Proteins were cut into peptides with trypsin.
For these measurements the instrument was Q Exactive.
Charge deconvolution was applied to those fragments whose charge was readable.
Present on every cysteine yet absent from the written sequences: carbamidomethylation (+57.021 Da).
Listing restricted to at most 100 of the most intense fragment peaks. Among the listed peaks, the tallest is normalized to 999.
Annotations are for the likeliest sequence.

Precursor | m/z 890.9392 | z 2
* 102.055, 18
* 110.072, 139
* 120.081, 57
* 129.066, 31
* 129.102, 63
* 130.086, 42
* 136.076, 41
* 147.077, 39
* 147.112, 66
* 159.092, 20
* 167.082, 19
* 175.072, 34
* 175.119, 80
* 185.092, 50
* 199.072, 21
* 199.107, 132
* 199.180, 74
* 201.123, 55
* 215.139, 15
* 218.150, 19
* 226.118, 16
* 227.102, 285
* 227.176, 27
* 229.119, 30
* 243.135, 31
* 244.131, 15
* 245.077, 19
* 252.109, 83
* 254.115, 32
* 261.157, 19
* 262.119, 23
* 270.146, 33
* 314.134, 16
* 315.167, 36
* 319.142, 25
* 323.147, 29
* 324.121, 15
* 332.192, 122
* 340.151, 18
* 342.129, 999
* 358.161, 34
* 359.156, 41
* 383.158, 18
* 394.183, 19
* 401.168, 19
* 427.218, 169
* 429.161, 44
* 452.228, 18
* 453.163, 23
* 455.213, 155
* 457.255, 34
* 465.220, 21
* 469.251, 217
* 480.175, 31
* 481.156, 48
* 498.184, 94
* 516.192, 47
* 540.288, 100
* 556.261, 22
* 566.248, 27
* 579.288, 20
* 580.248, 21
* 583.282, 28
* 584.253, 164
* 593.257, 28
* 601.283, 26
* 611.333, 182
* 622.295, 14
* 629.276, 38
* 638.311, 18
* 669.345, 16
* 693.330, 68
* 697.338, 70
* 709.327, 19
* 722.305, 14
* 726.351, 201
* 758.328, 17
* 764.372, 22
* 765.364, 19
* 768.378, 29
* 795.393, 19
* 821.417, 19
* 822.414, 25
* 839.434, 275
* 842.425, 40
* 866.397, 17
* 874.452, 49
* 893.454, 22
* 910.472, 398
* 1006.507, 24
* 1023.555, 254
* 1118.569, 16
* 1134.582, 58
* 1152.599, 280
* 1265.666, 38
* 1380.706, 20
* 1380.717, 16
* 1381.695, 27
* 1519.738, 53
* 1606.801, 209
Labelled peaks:
ion	m/z
y1	147.112
y2	218.150
y3	332.192
y4	469.251
y5	540.288
y7	726.351
y8	839.434
y9	910.472
y10	1023.555
y11	1152.599
y13	1380.717
y15	1606.801
b2	175.072
b4	401.168
b5	516.192
b6	629.276
y1-H2O	129.102
y1-NH3	130.086
y2-NH3	201.123
y3-NH3	315.167
y4-NH3	452.228
y7-NH3	709.327
y8-H2O	821.417
y8-NH3	822.414
y11-H2O	1134.582
y15-NH3 2+	795.393
b3-H2O	254.115
b4-H2O	383.158
b5-H2O	498.184
a2	147.077
a3	244.131
a6	601.283
int SP-H2O	167.082
int SP	185.092
int PE-CO	199.107
int IE-CO	215.139
int PE	227.102
int DI	229.119
int IE	243.135
int ED	245.077
int HN	252.109
int SPE	314.134
int AHN	323.147
int PED-H2O	324.121
int EDI-H2O	340.151
int PED	342.129
int EDI	358.161
int AAHN	394.183
int SPED	429.161
int PEDI	455.213
int PEDIE	584.253
int PEDIEL	697.338
imm. E	102.055
imm. H	110.072
Best match: SSPEDIELALDAAHNAK
How sure: almost certain, 99%
Other candidates: -
Modified residues: none
Calculated monoisotopic mass: 1779.8639 Da
Error: -0.0 ppm
Matched intensity: 76%
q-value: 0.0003
Neutral mass: 1779.864 Da
Order not fixed by the main ion series: P3-E4, D11-A12